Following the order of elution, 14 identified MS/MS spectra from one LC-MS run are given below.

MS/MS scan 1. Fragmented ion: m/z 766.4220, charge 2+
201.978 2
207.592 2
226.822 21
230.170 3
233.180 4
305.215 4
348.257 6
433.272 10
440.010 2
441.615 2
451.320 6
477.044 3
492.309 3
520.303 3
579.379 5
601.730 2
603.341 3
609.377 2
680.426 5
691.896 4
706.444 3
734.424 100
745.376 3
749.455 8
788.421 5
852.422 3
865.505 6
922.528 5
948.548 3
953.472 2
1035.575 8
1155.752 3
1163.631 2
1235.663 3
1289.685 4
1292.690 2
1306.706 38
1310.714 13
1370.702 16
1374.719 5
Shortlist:
* [+304.2071]-QSM[+15.9949]GQTQK[+304.2071] (probable, 90%)
Theoretical neutral mass: 1530.8321 Da; Explained intensity: 52%; Cleavages seen: 6 of 7; Source protein: Sec-independent protein translocase protein TatA (tatA, Q6ML26); Position in protein: 65-72
Ions assigned: [(305.215, "whole tag"), (433.272, "b1"), (451.320, "y1"), (492.309, "a2"), (520.303, "b2"), (579.379, "y2"), (603.341, "b3-CH4SO"), (680.426, "y3"), (734.424, "prec-CH4SO 2+"), (788.421, "b5-CH4SO"), (852.422, "b5"), (865.505, "y5"), (948.548, "y6-CH4SO"), (953.472, "b6"), (1035.575, "y7-CH4SO")]

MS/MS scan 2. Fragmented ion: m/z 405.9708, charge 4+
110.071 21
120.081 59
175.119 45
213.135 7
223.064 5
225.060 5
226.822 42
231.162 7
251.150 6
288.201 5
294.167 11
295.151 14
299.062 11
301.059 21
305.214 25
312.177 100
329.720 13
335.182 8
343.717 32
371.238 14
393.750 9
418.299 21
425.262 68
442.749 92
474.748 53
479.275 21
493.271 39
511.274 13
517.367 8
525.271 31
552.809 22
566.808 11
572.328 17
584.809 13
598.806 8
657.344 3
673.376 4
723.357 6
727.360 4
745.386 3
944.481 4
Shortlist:
* [+304.2071]-RPQM[+15.9949]DTFIHR (confident, 99%)
Theoretical neutral mass: 1619.8527 Da; Explained intensity: 56%; Cleavages seen: 7 of 9; Source protein: Ribonuclease Y 1 (rny1, Q6MNQ3); Position in protein: 436-445
Ions assigned: [(110.071, "imm H"), (120.081, "imm F"), (175.119, "y1"), (213.135, "y3 2+"), (231.162, "b1 2+"), (251.150, "int. IH"), (294.167, "y2-H2O"), (295.151, "y2-NH3"), (305.214, "whole tag"), (312.177, "y2"), (343.717, "b3 2+"), (425.262, "y3"), (474.748, "b5 2+"), (525.271, "b6 2+"), (572.328, "y4"), (598.806, "b7 2+"), (673.376, "y5")]

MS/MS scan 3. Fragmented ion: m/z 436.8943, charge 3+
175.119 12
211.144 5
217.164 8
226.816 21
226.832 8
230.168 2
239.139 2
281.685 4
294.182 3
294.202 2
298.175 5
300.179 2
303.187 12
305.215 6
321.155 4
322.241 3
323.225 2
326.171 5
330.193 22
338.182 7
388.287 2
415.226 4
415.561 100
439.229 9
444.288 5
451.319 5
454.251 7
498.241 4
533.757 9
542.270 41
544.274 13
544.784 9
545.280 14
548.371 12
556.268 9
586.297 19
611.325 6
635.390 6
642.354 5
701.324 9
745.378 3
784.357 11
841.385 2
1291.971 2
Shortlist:
* [+304.2071]-RM[+15.9949]DFTYR (probable, 90%)
Theoretical neutral mass: 1307.6617 Da; Explained intensity: 40%; Cleavages seen: 5 of 6; Source protein: AMP-ligase (Bd3151, Q6MIK4); Position in protein: 713-719
Ions assigned: [(175.119, "y1"), (305.215, "whole tag"), (321.155, "y2-NH3"), (338.182, "y2"), (415.561, "prec-CH4SO 3+"), (439.229, "y3"), (586.297, "y4"), (701.324, "y5"), (784.357, "y6-CH4SO")]

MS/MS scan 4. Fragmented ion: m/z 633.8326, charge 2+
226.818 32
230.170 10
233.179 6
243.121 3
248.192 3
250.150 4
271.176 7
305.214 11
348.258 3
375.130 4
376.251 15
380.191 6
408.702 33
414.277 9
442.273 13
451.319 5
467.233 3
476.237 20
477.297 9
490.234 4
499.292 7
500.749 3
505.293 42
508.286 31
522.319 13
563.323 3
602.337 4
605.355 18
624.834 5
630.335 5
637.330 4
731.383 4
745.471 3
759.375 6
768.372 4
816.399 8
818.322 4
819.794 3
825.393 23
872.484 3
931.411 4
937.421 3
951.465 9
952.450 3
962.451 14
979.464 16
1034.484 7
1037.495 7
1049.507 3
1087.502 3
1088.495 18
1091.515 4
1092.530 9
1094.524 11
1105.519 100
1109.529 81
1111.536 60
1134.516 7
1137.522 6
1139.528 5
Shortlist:
* [+304.2071]-HGMEGYIR (confident, 99%)
Theoretical neutral mass: 1265.6511 Da; Explained intensity: 29%; Cleavages seen: 7 of 7; Source protein: Peptidase M48 domain-containing protein (Bd2068, Q6MLE4); Position in protein: 137-144
Ions assigned: [(271.176, "y2-NH3"), (305.214, "whole tag"), (375.130, "int. GMEG"), (380.191, "b4 2+"), (408.702, "b5 2+"), (414.277, "a1"), (442.273, "b1"), (490.234, "b6 2+"), (499.292, "b2"), (508.286, "y4"), (602.337, "a3"), (624.834, "prec-H2O 2+"), (630.335, "b3"), (637.330, "y5"), (731.383, "a4"), (759.375, "b4"), (768.372, "y6"), (816.399, "b5"), (825.393, "y7"), (951.465, "a6"), (979.464, "b6"), (1092.530, "b7")]

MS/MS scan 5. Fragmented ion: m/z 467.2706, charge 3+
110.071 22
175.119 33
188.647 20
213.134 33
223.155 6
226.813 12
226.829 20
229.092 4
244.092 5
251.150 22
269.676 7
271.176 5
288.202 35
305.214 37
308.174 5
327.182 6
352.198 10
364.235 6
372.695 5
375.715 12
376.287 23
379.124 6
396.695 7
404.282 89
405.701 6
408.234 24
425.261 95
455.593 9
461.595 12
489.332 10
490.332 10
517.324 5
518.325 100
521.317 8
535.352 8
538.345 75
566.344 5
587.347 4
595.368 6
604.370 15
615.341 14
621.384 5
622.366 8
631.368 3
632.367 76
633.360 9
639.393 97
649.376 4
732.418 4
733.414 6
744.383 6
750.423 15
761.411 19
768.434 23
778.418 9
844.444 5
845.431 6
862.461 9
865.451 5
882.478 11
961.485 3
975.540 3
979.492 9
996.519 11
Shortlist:
* [+304.2071]-VNNETLHLR (confident, 99%)
Theoretical neutral mass: 1398.7904 Da; Explained intensity: 86%; Cleavages seen: 8 of 8; Source protein: Uncharacterized protein (Bd3701, Q6MH57); Position in protein: 96-104
Ions assigned: [(110.071, "imm H"), (175.119, "y1"), (213.134, "y3 2+"), (223.155, "int. LH-CO"), (229.092, "int. NN"), (244.092, "int. NE"), (251.150, "int. LH"), (269.676, "y4 2+"), (271.176, "y2-NH3"), (288.202, "y2"), (305.214, "whole tag"), (352.198, "int. TLH"), (364.235, "int. LHL"), (375.715, "y6-H2O 2+"), (376.287, "a1"), (404.282, "b1"), (408.234, "y3-NH3"), (425.261, "y3"), (461.595, "prec-NH3 3+"), (490.332, "a2"), (518.325, "b2"), (521.317, "y4-NH3"), (538.345, "y4"), (604.370, "a3"), (615.341, "b3-NH3"), (621.384, "y5-H2O"), (622.366, "y5-NH3"), (632.367, "b3"), (639.393, "y5"), (733.414, "a4"), (744.383, "b4-NH3"), (750.423, "y6-H2O"), (761.411, "b4"), (768.434, "y6"), (844.444, "b5-H2O"), (845.431, "b5-NH3"), (862.461, "b5"), (865.451, "y7-NH3"), (882.478, "y7"), (975.540, "b6"), (979.492, "y8-NH3"), (996.519, "y8")]

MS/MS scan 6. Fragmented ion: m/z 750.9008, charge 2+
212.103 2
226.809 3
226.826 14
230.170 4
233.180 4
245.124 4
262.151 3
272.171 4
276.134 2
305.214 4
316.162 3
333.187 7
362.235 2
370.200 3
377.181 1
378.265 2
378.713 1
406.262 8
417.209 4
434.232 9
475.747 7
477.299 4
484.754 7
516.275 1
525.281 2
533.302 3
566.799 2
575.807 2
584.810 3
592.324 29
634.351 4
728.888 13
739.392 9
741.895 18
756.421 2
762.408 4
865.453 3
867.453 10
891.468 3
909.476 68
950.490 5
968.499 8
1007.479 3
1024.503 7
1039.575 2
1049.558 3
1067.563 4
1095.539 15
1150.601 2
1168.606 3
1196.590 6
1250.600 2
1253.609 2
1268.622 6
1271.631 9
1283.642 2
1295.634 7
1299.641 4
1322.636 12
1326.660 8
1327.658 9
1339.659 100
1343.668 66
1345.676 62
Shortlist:
* [+304.2071]-TADFQTVTASR (confident, 99%)
Theoretical neutral mass: 1499.7905 Da; Explained intensity: 40%; Cleavages seen: 9 of 10; Source protein: FecR protein domain-containing protein (Bd3031, Q6MIW4); Position in protein: 661-671
Ions assigned: [(245.124, "y2-NH3"), (262.151, "y2"), (276.134, "int. FQ"), (305.214, "whole tag"), (316.162, "y3-NH3"), (333.187, "y3"), (377.181, "int. FQT"), (378.265, "a1"), (406.262, "b1"), (417.209, "y4-NH3"), (434.232, "y4"), (477.299, "b2"), (516.275, "y5-NH3"), (533.302, "y5"), (592.324, "b3"), (634.351, "y6"), (739.392, "b4"), (741.895, "prec-H2O 2+"), (762.408, "y7"), (867.453, "b5"), (891.468, "y8-H2O"), (909.476, "y8"), (950.490, "b6-H2O"), (968.499, "b6"), (1007.479, "y9-NH3"), (1024.503, "y9"), (1039.575, "a7"), (1049.558, "b7-H2O"), (1067.563, "b7"), (1095.539, "y10"), (1150.601, "b8-H2O"), (1168.606, "b8")]

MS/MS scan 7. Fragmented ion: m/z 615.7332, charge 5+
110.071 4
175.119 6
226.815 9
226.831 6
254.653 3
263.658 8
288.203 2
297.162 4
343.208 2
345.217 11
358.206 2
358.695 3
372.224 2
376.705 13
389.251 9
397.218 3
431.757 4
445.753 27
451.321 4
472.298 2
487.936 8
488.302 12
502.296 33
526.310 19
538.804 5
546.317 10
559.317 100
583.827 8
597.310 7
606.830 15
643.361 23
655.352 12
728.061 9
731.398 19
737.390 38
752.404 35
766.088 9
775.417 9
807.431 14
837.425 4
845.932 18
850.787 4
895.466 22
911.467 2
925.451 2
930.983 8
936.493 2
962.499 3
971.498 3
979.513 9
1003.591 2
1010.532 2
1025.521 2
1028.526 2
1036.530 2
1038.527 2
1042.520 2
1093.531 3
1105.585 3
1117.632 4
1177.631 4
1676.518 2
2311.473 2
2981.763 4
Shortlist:
* [+304.2071]-RLDSNLNPAVNDQRPTNLPEHTLR (confident, 99%)
Theoretical neutral mass: 3073.6342 Da; Explained intensity: 75%; Cleavages seen: 16 of 23; Source protein: TonB-dependent siderophore receptor, putative (Bd1392, Q6MN69); Position in protein: 576-599
Ions assigned: [(110.071, "imm H"), (175.119, "y1"), (254.653, "y4-H2O 2+"), (263.658, "y4 2+"), (288.203, "y2"), (345.217, "b3 2+"), (372.224, "y3-NH3"), (376.705, "y6 2+"), (389.251, "y3"), (445.753, "b5 2+"), (487.936, "y12 3+"), (502.296, "b6 2+"), (526.310, "y4"), (559.317, "b7 2+"), (597.310, "y15 3+"), (643.361, "b9 2+"), (655.352, "y5"), (731.398, "y12 2+"), (737.390, "b17 3+"), (752.404, "y6"), (807.431, "b12 2+"), (837.425, "y14-NH3 2+"), (845.932, "y14 2+"), (895.466, "y15 2+"), (930.983, "y16 2+"), (962.499, "y8-NH3"), (1003.591, "b6"), (1036.530, "y18 2+"), (1105.585, "b17 2+"), (1117.632, "b7"), (1177.631, "y10")]

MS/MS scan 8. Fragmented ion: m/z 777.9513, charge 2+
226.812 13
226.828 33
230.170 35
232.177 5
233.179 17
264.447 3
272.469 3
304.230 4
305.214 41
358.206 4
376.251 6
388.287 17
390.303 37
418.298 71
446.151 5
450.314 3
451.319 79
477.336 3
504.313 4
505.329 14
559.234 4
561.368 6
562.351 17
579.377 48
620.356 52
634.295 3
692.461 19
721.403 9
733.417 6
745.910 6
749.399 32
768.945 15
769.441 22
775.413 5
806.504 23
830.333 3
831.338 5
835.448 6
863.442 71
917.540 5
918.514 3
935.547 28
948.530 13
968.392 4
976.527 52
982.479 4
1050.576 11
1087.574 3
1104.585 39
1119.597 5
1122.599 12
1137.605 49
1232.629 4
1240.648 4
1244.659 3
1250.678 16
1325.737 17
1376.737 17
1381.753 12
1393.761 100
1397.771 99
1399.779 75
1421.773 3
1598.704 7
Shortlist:
* [+304.2071]-ISDENIQK[+304.2071] (confident, 99%)
Theoretical neutral mass: 1553.8910 Da; Explained intensity: 58%; Cleavages seen: 7 of 7; Source protein: Transport protein involved in the [Fe-S] cluster assembly (sufD, Q6MRA4); Position in protein: 395-402
Ions assigned: [(305.214, "whole tag"), (390.303, "a1"), (418.298, "b1"), (446.151, "int. SDEN"), (451.319, "y1"), (477.336, "a2"), (505.329, "b2"), (561.368, "y2-H2O"), (562.351, "y2-NH3"), (579.377, "y2"), (620.356, "b3"), (692.461, "y3"), (721.403, "a4"), (749.399, "b4"), (768.945, "prec-H2O 2+"), (769.441, "prec-NH3 2+"), (806.504, "y4"), (835.448, "a5"), (863.442, "b5"), (917.540, "y5-H2O"), (918.514, "y5-NH3"), (935.547, "y5"), (948.530, "a6"), (976.527, "b6"), (1050.576, "y6"), (1104.585, "b7"), (1119.597, "y7-H2O"), (1137.605, "y7")]

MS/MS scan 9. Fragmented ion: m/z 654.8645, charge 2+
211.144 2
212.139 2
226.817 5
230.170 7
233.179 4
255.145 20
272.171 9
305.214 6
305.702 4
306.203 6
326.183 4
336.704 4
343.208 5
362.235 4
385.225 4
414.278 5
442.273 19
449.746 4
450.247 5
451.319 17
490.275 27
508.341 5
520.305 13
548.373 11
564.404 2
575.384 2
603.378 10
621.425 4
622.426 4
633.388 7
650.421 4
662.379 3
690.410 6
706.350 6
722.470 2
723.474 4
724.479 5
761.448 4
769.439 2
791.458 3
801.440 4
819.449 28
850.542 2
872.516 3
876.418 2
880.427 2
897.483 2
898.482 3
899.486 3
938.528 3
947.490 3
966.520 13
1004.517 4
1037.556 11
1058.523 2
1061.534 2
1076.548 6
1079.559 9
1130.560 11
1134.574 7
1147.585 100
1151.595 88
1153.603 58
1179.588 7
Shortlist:
* [+304.2071]-GQISEFAPR (confident, 99%)
Theoretical neutral mass: 1307.7158 Da; Explained intensity: 26%; Cleavages seen: 6 of 8; Source protein: Polyribonucleotide nucleotidyltransferase (pnp, Q6MMS2); Position in protein: 549-557
Ions assigned: [(255.145, "y2-NH3"), (272.171, "y2"), (305.214, "whole tag"), (326.183, "y3-NH3"), (343.208, "y3"), (362.235, "b1"), (490.275, "y4"), (575.384, "a3"), (603.378, "b3"), (690.410, "b4"), (706.350, "y6"), (791.458, "a5"), (801.440, "b5-H2O"), (819.449, "b5"), (938.528, "a6"), (947.490, "y8"), (966.520, "b6"), (1037.556, "b7")]

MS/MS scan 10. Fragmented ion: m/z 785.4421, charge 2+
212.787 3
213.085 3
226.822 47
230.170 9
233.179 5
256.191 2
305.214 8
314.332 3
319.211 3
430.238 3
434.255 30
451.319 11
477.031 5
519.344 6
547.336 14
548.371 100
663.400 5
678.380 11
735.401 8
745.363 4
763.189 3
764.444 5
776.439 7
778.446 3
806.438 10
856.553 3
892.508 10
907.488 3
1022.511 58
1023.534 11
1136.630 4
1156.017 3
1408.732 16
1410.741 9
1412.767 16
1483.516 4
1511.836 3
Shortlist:
* [+304.2071]-EIMGATDPK[+304.2071] (confident, 99%)
Theoretical neutral mass: 1568.8729 Da; Explained intensity: 68%; Cleavages seen: 8 of 8; Source protein: Nucleoside diphosphate kinase (ndk, Q6MGU4); Position in protein: 88-96
Ions assigned: [(213.085, "int. DP"), (305.214, "whole tag"), (434.255, "b1"), (451.319, "y1"), (519.344, "a2"), (547.336, "b2"), (548.371, "y2"), (663.400, "y3"), (678.380, "b3"), (735.401, "b4"), (764.444, "y4"), (776.439, "prec-H2O 2+"), (778.446, "a5"), (806.438, "b5"), (892.508, "y6"), (907.488, "b6"), (1022.511, "b7"), (1023.534, "y7"), (1136.630, "y8")]

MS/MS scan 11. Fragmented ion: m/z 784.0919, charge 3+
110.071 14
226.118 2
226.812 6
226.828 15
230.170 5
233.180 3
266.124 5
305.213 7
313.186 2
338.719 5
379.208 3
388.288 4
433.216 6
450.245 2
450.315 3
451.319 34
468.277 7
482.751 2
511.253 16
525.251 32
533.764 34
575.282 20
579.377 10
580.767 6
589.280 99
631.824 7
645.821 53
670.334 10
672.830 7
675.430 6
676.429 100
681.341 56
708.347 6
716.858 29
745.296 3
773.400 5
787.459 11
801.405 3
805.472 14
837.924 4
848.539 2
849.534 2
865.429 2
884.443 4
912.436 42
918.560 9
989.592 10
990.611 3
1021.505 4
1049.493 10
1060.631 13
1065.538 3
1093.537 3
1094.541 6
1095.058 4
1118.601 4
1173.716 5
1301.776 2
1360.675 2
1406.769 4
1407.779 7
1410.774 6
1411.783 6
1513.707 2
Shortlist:
* [+304.2071]-YSDNQHQLAALEPQK[+304.2071] (confident, 99%)
Theoretical neutral mass: 2349.2574 Da; Explained intensity: 77%; Cleavages seen: 12 of 14; Source protein: A rare lipoprotein A (rlpA, Q6MI39); Position in protein: 37-51
Ions assigned: [(110.071, "imm H"), (226.118, "int. PQ"), (266.124, "int. QH"), (305.213, "whole tag"), (313.186, "int. QLA"), (338.719, "y3 2+"), (379.208, "int. HQL"), (450.245, "int. HQLA"), (451.319, "y1"), (468.277, "b1"), (525.251, "b6 2+"), (579.377, "y2"), (580.767, "b7-NH3 2+"), (589.280, "b7 2+"), (645.821, "b8 2+"), (670.334, "b3"), (672.830, "b9-NH3 2+"), (676.429, "y3"), (681.341, "b9 2+"), (708.347, "b10-NH3 2+"), (716.858, "b10 2+"), (773.400, "b11 2+"), (787.459, "y4-H2O"), (805.472, "y4"), (837.924, "b12 2+"), (884.443, "a5"), (912.436, "b5"), (918.560, "y5"), (989.592, "y6"), (1021.505, "a6"), (1049.493, "b6"), (1060.631, "y7"), (1173.716, "y8"), (1301.776, "y9")]

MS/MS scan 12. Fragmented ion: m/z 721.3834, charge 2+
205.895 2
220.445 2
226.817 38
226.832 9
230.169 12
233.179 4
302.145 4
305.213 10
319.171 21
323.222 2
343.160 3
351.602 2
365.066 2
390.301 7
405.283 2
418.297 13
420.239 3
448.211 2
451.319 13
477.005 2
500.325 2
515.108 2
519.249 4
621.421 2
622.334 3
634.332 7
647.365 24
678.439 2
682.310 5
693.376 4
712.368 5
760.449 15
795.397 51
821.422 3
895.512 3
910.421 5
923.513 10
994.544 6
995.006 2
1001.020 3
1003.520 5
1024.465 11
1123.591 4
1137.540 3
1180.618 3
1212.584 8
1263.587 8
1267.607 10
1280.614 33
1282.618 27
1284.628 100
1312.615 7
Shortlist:
* [+304.2071]-INDLYAEGSR (confident, 99%)
Theoretical neutral mass: 1440.7533 Da; Explained intensity: 39%; Cleavages seen: 8 of 9; Source protein: Fe-S oxidoreductase (Bd1940, Q6MLR6); Position in protein: 181-190
Ions assigned: [(302.145, "y3-NH3"), (305.213, "whole tag"), (319.171, "y3"), (343.160, "int. NDL"), (390.301, "a1"), (418.297, "b1"), (448.211, "y4"), (519.249, "y5"), (647.365, "b3"), (682.310, "y6"), (712.368, "prec-H2O 2+"), (760.449, "b4"), (795.397, "y7"), (895.512, "a5"), (910.421, "y8"), (923.513, "b5"), (994.544, "b6"), (1024.465, "y9"), (1123.591, "b7"), (1180.618, "b8")]

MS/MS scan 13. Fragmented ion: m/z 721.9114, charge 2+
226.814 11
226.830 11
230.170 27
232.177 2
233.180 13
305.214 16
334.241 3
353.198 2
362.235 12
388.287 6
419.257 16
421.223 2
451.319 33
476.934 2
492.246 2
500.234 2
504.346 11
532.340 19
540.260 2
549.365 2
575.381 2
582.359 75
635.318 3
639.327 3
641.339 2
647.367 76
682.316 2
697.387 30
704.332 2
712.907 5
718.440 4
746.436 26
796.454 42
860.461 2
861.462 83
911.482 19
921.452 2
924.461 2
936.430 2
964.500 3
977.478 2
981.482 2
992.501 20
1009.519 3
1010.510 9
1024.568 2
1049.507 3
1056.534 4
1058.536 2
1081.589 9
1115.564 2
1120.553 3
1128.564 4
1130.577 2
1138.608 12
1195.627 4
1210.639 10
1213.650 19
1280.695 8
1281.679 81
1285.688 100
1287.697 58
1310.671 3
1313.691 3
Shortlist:
* [+304.2071]-GGIDVDMK[+304.2071] (confident, 99%)
Theoretical neutral mass: 1441.8096 Da; Explained intensity: 53%; Cleavages seen: 7 of 7; Source protein: Dihydrolipoyl dehydrogenase (pdhD, Q6MPR7); Position in protein: 75-82
Ions assigned: [(305.214, "whole tag"), (334.241, "a1"), (362.235, "b1"), (419.257, "b2"), (451.319, "y1"), (504.346, "a3"), (532.340, "b3"), (582.359, "y2"), (647.367, "b4"), (697.387, "y3"), (712.907, "prec-H2O 2+"), (718.440, "a5"), (746.436, "b5"), (796.454, "y4"), (861.462, "b6"), (911.482, "y5"), (992.501, "b7"), (1024.568, "y6"), (1081.589, "y7")]

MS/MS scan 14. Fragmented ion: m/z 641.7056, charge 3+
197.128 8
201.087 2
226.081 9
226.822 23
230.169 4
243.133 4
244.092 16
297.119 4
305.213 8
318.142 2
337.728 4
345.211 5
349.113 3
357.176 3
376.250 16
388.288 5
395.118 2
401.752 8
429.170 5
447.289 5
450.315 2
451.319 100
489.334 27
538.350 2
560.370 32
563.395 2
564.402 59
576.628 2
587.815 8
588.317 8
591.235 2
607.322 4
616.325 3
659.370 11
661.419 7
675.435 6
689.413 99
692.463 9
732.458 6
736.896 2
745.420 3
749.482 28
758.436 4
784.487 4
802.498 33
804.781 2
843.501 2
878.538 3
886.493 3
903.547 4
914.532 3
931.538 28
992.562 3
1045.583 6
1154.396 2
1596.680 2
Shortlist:
* [+304.2071]-ALAELENEGQIK[+304.2071] (confident, 99%)
Theoretical neutral mass: 1922.0970 Da; Explained intensity: 78%; Cleavages seen: 11 of 11; Source protein: Transcription regulator containing cAMP-binding domain (Bd2591, Q6MK23); Position in protein: 190-201
Ions assigned: [(201.087, "int. AE"), (226.081, "int. EN-H2O"), (243.133, "int. EL"), (244.092, "int. EN"), (305.213, "whole tag"), (357.176, "int. LEN"), (376.250, "b1"), (429.170, "int. NEGQ"), (451.319, "y1"), (489.334, "b2"), (560.370, "b3"), (564.402, "y2"), (661.419, "a4"), (675.435, "y3-NH3"), (689.413, "b4"), (692.463, "y3"), (732.458, "y4-NH3"), (749.482, "y4"), (784.487, "b5-H2O"), (802.498, "b5"), (903.547, "a6"), (931.538, "b6"), (992.562, "y6"), (1045.583, "b7")]

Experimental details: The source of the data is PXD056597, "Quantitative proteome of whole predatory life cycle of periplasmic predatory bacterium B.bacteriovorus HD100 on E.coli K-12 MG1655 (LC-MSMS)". Origin (species): Bdellovibrio bacteriovorus HD100. Conditions of this sample: strain: HD100 and K-12 MG1655; material: cell pellet; genotype: wild type; medium: Ca/HEPES buffer. Proteolysis: trypsin. MS used: Orbitrap Fusion Lumos.